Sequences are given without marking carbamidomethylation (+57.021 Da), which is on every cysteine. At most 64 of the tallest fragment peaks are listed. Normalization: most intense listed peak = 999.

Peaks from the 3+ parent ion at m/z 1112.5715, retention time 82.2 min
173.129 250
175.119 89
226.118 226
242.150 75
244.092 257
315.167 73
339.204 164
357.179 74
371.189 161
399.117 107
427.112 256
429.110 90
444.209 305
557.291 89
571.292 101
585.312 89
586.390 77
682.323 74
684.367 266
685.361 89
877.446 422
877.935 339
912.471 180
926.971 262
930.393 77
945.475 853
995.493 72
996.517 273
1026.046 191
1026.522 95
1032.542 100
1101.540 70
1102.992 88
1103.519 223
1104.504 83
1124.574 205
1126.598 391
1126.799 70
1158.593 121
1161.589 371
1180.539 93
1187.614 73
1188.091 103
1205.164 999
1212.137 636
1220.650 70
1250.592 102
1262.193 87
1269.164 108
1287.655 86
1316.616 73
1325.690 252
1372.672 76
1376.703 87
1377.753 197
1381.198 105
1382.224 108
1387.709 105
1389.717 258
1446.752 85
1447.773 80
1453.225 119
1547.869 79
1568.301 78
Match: TVNELQNLTAAEVVVPRDQTPDENDQVIVK picked at isotope +1, probability 0.75 / TVNELQ[Deamidated]NLTAAEVVVPRDQTPDENDQVIVK, probability 0.10
From protein: Insulin-like growth factor 2 mRNA-binding protein 1 (IGF2BP1, Q9NZI8)
Residues: 509-538
Species: Homo sapiens
Identified fragments under the best match: a2 (173.129); b3 (315.167); internal NEL (357.179); b4 (444.209); b5 (557.291); y5 (586.390); b6 (685.361); y15^2+ (877.446); b8 (912.471); y16^2+ (926.971); b9-NH3 (996.517); y18^2+ (1026.046); y21^2+ (1161.589); b22-NH3^2+ (1187.614); y22^2+ (1212.137); y24^2+ (1325.690); y25-NH3^2+ (1381.198); y25^2+ (1389.717)

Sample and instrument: The sample originates from Homo sapiens. The study asks whether the miRNA silencing factor GW182 from the cnidarian Nematostella works like its bilaterian counterparts. Fragments and mutants of Nematostella GW182 were used as baits for affinity purification from human HEK293 cells, with GST as the control, in two replicate series, to identify interaction partners such as CCR4-NOT and Argonaute. Affinity purification of tagged Nematostella GW182 constructs (full length, CED domain, CED tryptophan-to-alanine mutant, CED deletion, DNAJ fragment) or GST from HEK293 cell lysates, followed by LC-MS/MS on a Q Exactive. Conditions of this sample: strain: HEK293; material: cells; method: affinity purification LC-MS/MS, Q Exactive. Proteins were cut into peptides with trypsin. Fragmentation method: HCD.